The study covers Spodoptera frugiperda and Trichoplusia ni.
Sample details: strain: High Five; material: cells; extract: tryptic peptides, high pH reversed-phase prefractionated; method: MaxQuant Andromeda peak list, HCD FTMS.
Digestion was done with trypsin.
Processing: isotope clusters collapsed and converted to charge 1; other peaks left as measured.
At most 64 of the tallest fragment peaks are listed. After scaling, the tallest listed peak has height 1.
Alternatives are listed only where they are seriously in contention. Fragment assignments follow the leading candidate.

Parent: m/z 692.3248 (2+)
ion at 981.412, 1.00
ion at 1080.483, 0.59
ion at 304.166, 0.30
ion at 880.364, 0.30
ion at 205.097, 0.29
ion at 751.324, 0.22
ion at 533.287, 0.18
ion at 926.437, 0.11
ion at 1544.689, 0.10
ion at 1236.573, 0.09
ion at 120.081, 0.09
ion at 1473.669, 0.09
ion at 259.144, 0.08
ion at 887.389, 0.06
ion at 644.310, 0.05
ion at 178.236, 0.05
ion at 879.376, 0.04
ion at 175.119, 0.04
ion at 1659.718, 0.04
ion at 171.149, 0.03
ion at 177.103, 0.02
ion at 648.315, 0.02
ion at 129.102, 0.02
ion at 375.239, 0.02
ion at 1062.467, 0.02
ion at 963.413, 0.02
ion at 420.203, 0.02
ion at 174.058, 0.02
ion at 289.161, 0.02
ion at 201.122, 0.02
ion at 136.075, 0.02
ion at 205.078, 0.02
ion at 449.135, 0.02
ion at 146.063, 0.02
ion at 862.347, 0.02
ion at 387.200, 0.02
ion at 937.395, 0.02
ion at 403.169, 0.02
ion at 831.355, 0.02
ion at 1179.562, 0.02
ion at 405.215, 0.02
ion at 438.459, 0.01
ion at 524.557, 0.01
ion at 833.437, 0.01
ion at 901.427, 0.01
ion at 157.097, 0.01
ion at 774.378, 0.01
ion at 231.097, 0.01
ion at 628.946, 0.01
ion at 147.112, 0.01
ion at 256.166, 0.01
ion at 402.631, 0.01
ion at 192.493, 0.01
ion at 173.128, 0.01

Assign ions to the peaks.
175.119 [y(1)], 289.161 [y(2)], 420.203 [y(3)], 533.287 [y(4)], 648.315 [y(5)], 751.324 [y(6)], 880.364 [y(7)], 981.412 [y(8)], 1080.483 [y(9)], 1179.562 [y(10)], 1236.573 [y(11)], 205.097 [b(2)], 304.166 [b(3)], 1062.467 [y(9)-H2O], 177.103 [a(2)], 129.102 [int. GV-CO], 157.097 [int. GV], 173.128 [int. VT-CO], 201.122 [int. VT], 231.097 [int. TE], 256.166 [int. GVV], 449.135 [int. TECD], 120.081 [Imm-F]

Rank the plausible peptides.
FGVVTECDIMNR [very high, 99%]

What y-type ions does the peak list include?
y1, y2, y3, y4, y5, y6, y7, y8, y9, y10 and y11.

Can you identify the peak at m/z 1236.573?
The ion y(11) accounts for m/z 1236.573: the last 11 residues (GVVTECDIMNR), charge 1+.